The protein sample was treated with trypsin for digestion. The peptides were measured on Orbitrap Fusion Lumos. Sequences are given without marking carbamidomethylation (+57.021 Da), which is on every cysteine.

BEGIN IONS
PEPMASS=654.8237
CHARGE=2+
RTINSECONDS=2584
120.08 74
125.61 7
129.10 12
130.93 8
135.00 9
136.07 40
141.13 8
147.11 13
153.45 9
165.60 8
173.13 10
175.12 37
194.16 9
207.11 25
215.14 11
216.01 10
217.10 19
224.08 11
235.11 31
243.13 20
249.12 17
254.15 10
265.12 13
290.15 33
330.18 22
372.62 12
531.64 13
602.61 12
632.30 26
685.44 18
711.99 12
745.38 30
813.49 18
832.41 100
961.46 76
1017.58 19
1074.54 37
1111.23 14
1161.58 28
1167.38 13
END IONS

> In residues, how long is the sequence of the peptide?
It has 11 residues.

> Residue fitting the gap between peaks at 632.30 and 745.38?
Gap of 113.08 observed, consistent with residue mass 113.08 for leucine or isoleucine (L/I).

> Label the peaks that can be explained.
175.12: y_1, 290.15: y_2, 632.30: y_5, 745.38: y_6, 832.41: y_7, 961.46: y_8, 1074.54: y_9, 1161.58: y_10, 235.11: b_2, 217.10: b_2-H2O, 330.18: b_3-H2O, 207.11: a_2, 215.14: int. LE-CO, 243.13: int. LE, 120.08: imm F

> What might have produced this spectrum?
{"FSLESINLDDR": "99%"}